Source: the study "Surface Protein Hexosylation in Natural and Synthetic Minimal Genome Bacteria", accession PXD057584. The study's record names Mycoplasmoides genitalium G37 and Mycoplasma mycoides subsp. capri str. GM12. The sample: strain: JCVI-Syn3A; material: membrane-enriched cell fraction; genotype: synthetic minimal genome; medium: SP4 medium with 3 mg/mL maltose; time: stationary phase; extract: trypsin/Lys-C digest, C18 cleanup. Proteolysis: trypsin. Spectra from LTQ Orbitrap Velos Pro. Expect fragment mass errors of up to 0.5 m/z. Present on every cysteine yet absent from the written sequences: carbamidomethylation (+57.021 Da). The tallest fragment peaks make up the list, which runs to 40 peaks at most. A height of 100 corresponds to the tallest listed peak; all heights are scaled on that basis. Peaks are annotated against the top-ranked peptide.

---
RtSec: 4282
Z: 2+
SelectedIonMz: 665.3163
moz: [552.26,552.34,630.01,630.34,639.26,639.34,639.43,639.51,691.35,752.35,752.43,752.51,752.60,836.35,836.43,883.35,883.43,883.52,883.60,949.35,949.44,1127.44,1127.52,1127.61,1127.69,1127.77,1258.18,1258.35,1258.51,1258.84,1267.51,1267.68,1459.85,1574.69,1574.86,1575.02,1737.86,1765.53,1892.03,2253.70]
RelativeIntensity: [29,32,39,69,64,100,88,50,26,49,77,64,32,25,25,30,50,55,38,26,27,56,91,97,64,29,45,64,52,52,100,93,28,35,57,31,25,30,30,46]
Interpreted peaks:
552.34 y(4)
639.34 y(5)
691.35 b(6)
752.43 y(6)
883.52 y(7)
1127.61 y(9)
First choice: TTDEMISYLEK
Posterior probability: 0.90
PTMs: none
Molecular formula: C57H92N12O22S
Monoisotopic mass: 1328.6170 Da
Matched intensity: 19%